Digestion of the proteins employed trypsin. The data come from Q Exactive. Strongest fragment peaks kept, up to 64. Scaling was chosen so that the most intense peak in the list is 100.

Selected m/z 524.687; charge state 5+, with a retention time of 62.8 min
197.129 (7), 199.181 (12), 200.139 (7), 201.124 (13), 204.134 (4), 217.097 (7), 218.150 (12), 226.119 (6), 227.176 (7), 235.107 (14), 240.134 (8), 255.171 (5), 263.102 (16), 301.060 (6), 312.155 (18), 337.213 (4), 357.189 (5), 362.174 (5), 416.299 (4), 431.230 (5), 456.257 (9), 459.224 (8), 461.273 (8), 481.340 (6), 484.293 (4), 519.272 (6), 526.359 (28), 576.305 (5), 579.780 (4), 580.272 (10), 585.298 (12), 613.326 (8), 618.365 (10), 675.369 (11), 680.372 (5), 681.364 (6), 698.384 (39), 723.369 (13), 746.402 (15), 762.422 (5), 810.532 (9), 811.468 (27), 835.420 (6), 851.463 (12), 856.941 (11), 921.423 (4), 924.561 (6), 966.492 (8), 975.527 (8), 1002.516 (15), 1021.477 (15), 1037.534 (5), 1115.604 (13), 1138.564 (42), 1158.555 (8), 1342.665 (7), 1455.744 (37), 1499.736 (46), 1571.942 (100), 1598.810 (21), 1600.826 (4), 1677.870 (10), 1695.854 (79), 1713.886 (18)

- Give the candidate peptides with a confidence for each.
  KNNVELILPVDFVTADKFDKDAK
Probability correct: 99%

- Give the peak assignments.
  internal-PV = 197.129, internal-LI-28 = 199.181, y(2)-18 = 200.139, y(2)-17 = 201.124, y(2) = 218.150, b(2)-17 = 226.119, internal-LI = 227.176, internal-DF-28 = 235.107, internal-DF = 263.102, internal-PVD = 312.155, b(3) = 357.189, internal-VDF = 362.174, b(4) = 456.257, internal-PVDF = 459.224, y(4) = 461.273, y(9)(2+) = 519.272, y(5) = 576.305, b(5) = 585.298, b(6)-18 = 680.372, b(6)-17 = 681.364, b(6) = 698.384, y(6) = 723.369, b(7) = 811.468, y(7) = 851.463, b(8) = 924.561, y(8) = 966.492, y(9) = 1037.534, y(10) = 1138.564, y(13) = 1499.736, y(14) = 1598.810, y(15) = 1695.854